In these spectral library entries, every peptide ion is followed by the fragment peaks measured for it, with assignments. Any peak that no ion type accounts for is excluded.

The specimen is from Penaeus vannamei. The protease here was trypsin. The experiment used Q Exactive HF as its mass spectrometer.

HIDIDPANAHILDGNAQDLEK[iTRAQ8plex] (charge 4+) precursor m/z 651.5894
101.071 16 Imm-Q
110.071 48 Imm-H
223.155 27 a2
251.149 25 b2
281.680 8 y2-H2O++
366.175 8 b3
451.316 100 y1
542.763 13 b10++
560.293 22 y18++++
562.349 42 y2-H2O
580.362 34 y2
594.288 32 b5
599.308 10 b11++
693.441 8 y3
713.355 8 b13++
798.900 9 b15++
799.397 15 b15++ iso1
808.469 9 y4
834.421 9 b16++
947.447 8 b9
1119.565 22 y18++
Conf.: 0.99

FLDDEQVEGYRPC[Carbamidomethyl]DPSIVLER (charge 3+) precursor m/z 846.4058
101.071 11 Imm-Q
102.055 10 Imm-E
136.076 48 Imm-Y
175.119 41 y1
233.164 93 a2
261.159 20 b2
344.145 5 internal-LDD
360.104 8 internal-DDE
376.184 8 b3
488.161 6 internal-DDEQ
671.346 6 y11++
781.395 27 y13++
813.483 100 y7
836.904 5 y14-H2O++
837.409 7 y14-NH3++
895.447 25 y15++
950.973 8 y16-NH3++
959.481 16 y16++
1015.491 8 y17-NH3++
1024.001 13 y17++
1081.517 14 y18++
1130.515 7 y19-NH3++
1139.034 33 y19++
1185.588 13 y10
Conf.: 0.99

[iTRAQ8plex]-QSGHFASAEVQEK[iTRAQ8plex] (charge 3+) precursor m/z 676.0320
110.071 68 Imm-H
305.208 41 cleaved tag
357.693 100 b4++
431.227 51 b5++
433.268 23 b1
451.316 60 y1
466.747 48 b6++
501.255 54 b7-H2O++
510.261 29 b7++
536.774 35 b8-H2O++
545.780 12 b8++
562.343 29 y2-H2O
577.318 77 b3
580.357 27 y2
601.300 11 b9-H2O++
610.301 37 b9++
686.386 11 a4
691.388 20 y3-NH3
708.415 21 y3
714.382 37 b4
861.446 10 b5
Conf.: 0.99

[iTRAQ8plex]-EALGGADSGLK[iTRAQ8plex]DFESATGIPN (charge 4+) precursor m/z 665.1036
102.056 6 Imm-E
133.061 8 y1
213.088 12 y2-NH3
230.114 100 y2
301.115 2 internal-GGAD
434.253 15 b1
505.290 16 b2
618.380 11 b3
675.404 5 b4
732.419 10 b5
803.468 5 b6
804.466 10 b11++
861.982 6 b12++
918.487 6 b7
935.513 3 b13++
1000.033 4 b14++
1034.533 3 b15-H2O++
1044.525 2 b9-H2O
1062.548 5 b9
1158.104 3 b18++
Conf.: 0.99